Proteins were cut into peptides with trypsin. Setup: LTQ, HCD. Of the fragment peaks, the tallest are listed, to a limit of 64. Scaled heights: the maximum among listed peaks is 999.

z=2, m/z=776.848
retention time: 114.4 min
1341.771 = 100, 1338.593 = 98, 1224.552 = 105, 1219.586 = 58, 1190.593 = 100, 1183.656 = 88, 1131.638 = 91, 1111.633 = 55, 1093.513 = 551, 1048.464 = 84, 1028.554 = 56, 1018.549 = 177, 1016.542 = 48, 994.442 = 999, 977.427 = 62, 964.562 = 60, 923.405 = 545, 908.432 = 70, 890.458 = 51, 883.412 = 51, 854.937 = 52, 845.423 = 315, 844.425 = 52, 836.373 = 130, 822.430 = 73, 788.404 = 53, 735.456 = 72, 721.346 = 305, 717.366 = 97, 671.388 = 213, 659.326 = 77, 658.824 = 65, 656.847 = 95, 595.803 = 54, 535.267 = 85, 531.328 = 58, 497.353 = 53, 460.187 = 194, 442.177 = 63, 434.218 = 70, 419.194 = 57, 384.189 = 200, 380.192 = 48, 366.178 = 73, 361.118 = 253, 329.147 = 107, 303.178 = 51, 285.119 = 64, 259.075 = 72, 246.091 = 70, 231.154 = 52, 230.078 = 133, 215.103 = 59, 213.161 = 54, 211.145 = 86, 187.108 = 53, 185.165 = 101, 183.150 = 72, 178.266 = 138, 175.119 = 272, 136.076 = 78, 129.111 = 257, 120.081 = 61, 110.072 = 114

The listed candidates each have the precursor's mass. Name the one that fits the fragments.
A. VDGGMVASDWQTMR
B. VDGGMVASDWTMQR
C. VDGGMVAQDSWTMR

VDGGMVASDWTMQR, candidate B. b and y ions that find a matching peak: 12 for A, 14 for B and 9 for C.

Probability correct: 99%
Matched peaks: 175.119 -> y_1+, 187.108 -> a_2+, 215.103 -> b_2+, 230.078 -> int DGG, 246.091 -> int GGM, 303.178 -> y_2+, 329.147 -> b_4+, 361.118 -> int DGGM, 434.218 -> y_3+, 442.177 -> b_5-H2O+, 460.187 -> b_5+, 535.267 -> y_4+, 721.346 -> y_5+, 836.373 -> y_6+, 923.405 -> y_7+, 994.442 -> y_8+, 1093.513 -> y_9+, 1224.552 -> y_10+, 1338.593 -> y_12+